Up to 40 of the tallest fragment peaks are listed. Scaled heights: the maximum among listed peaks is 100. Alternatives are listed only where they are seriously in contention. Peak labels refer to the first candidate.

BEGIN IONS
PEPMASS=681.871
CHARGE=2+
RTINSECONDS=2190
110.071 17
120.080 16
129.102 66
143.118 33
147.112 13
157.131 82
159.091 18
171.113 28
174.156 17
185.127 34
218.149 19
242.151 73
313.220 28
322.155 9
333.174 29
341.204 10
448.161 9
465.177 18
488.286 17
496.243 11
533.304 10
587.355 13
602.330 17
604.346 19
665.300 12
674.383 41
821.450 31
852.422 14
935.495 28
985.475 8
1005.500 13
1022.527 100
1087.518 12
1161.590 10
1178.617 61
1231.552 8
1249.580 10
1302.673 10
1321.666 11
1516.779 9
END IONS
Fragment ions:
- 147.112: y1+
- 488.286: y4+
- 587.355: y5+
- 674.383: y6+
- 821.450: y7+
- 935.495: y8+
- 1022.527: y9+
- 1178.617: y11+
- 185.127: b2+
- 242.151: b3+
- 129.102: y1-H2O+
- 1005.500: y9-NH3+
- 1161.590: y11-NH3+
- 157.131: a2+
- 143.118: internal IG-CO
- 171.113: internal IG
- 120.080: imm. F
Proposed peptides: {"AIGVSNFSVNNIK": "99%"}
Modifications: none
Molecular formula: C60H99N17O19
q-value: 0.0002
Observed mass: 1361.727 Da

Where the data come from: Peptides were generated by digestion with trypsin.